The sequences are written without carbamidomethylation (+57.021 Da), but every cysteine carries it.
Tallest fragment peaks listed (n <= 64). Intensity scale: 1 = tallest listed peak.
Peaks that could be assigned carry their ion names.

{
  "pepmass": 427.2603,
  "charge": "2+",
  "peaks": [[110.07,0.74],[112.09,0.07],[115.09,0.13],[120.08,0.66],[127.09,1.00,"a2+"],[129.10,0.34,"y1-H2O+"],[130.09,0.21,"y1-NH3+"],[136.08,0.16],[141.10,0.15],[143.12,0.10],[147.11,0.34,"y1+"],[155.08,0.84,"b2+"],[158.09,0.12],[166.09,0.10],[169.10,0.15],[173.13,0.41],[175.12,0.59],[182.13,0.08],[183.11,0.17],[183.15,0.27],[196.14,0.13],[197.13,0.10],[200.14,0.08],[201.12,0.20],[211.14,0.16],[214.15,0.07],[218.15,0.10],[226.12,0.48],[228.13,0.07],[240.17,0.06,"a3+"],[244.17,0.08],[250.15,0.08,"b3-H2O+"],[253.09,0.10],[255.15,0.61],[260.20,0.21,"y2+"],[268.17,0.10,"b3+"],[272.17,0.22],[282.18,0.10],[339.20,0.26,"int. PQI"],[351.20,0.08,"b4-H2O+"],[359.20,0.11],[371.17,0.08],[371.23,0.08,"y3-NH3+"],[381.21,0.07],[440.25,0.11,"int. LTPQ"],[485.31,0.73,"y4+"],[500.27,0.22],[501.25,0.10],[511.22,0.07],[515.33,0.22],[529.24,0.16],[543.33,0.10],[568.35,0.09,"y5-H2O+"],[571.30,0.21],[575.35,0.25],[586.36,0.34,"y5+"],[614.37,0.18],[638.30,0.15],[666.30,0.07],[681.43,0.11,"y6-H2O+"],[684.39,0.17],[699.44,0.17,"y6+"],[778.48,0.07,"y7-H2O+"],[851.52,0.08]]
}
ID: GPLTPQIK
Estimated confidence: 99%
Formula: C39H68N10O11 | Calculated monoisotopic mass: 852.5069 Da | Share of listed intensity explained: 38% | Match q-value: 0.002 | Measured neutral mass: 852.506 Da | Stretches of unproven order: G1-P2, P5-Q6

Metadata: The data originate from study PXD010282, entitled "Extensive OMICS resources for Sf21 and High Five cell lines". The study's record names Spodoptera frugiperda and Trichoplusia ni. Proteins were proteolysed with trypsin. Fragments with a clear isotope pattern were recalculated as singly charged ions.